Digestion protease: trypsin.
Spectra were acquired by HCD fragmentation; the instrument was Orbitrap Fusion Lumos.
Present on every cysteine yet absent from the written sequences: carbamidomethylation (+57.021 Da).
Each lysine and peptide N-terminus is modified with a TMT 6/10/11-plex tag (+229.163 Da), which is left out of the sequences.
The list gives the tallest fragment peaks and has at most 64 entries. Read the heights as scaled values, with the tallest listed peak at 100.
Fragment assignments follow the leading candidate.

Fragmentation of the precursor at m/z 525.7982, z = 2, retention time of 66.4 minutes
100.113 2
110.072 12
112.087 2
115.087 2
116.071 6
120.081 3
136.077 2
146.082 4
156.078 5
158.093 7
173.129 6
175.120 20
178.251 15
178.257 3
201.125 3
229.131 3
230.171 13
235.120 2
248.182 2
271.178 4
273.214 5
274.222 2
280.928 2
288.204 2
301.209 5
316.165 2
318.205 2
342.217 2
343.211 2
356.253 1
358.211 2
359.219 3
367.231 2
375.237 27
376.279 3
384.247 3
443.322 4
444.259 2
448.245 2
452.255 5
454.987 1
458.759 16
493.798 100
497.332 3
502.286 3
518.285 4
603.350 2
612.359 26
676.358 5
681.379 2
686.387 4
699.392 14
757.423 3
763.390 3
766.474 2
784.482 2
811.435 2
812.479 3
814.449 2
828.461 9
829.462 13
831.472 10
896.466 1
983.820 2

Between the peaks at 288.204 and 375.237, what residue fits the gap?
The gap amounts to 87.033; the matching residue is serine (S) at residue mass 87.032.

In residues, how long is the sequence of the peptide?
Residue count: 7.

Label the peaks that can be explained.
m/z 493.80: precursor-CH4SO++
m/z 375.24: y3
m/z 612.36: b4-CH4SO
m/z 175.12: y1
m/z 699.39: b5-CH4SO
m/z 230.17: intact tag
m/z 158.09: y1-NH3
m/z 301.21: b1
m/z 676.36: b4
m/z 273.21: a1
m/z 686.39: y6-CH4SO
m/z 271.18: y2-NH3
m/z 384.25: b2-CH4SO
m/z 497.33: b3-CH4SO
m/z 812.48: b6-CH4SO
m/z 763.39: b5
m/z 448.25: b2
m/z 358.21: y3-NH3
m/z 288.20: y2
m/z 112.09: R-NH3 immonium
m/z 603.35: y5

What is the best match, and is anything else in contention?
AM[+15.9949]LDSLR (prob. 0.99)